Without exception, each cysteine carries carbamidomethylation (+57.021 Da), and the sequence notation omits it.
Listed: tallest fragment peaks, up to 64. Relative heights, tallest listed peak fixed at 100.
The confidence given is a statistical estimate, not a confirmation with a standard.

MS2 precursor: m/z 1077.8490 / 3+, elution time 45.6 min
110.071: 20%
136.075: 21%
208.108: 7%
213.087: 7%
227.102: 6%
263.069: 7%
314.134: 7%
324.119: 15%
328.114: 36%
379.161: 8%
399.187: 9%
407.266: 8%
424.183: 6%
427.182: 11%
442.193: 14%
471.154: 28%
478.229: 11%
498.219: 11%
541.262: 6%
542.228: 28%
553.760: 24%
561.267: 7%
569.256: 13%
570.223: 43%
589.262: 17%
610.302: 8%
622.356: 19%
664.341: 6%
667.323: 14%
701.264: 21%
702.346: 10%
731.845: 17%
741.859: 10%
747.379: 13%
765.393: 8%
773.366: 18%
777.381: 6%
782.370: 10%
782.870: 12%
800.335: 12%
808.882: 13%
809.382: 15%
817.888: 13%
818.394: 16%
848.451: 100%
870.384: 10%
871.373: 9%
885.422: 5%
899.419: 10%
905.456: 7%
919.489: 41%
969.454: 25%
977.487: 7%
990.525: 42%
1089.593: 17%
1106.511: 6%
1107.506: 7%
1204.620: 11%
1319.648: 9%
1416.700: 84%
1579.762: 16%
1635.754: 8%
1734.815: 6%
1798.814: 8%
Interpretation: QPDM(+15.99)VMVAVHLNETAYPDDVAAPESQFIK
Confidence in the match: 85%
Next best: anything else (prob. 15%)
Formula: C142H219N35O47S2
Calculated mass: 3230.5264 Da
Error: -0.4 ppm
Bonds covered: 10 of 28
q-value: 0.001
Neutral mass: 3230.525 Da
Residues whose order the peaks leave open: Q1-A15, P23-E24, S25-Q26, F27-K29
Identified fragments: 407.266 is y3 +FIK, 622.356 is y5 +SQ, 848.451 is y7 +PE, 919.489 is y8 +A, 990.525 is y9 +A, 1089.593 is y10 +V, 1204.620 is y11 +D, 1319.648 is y12 +D, 1416.700 is y13 +P, 1579.762 is y14 +Y, 1734.815 is y16-17, 208.108 is b2-18, 324.119 is b3-17, 424.183 is b4-64, 471.154 is b4-17, 570.223 is b5-17, 701.264 is b6-17, 800.335 is b7-17, 870.384 is b8-18, 871.373 is b8-17, 969.454 is b9-18, 1106.511 is b10-18, 1107.506 is b10-17, 553.760 is b10-18^2, 610.302 is b11-18^2, 667.323 is b12-18^2, 731.845 is b13-18^2, 782.370 is b14-18^2, 1635.754 is b15-17, 817.888 is b15-18^2, 1798.814 is b16-17, 899.419 is b16-18^2, 213.087 is int. PD, 227.102 is int. PE, 263.069 is int. DM(+15.99), 314.134 is int. PES, 328.114 is int. PDD, 427.182 is int. PDDV, 442.193 is int. PESQ, 498.219 is int. PDDVA, 569.256 is int. PDDVAA, 589.262 is int. PESQF, 702.346 is int. PESQFI, 110.071 is immonium H, 136.075 is immonium Y, 782.870 is b14-18^2 13C, 818.394 is b15-18^2 13C

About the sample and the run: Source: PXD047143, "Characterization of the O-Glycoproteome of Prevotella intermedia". Taxonomy: Prevotella intermedia ATCC 25611 = DSM 20706. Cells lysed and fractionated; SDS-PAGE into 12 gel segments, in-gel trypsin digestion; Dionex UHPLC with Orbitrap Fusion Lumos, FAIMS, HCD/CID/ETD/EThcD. Conditions of this sample: strain: ATCC 25611. Digestion enzyme: trypsin. What were the spectra measured on? Orbitrap Fusion Lumos.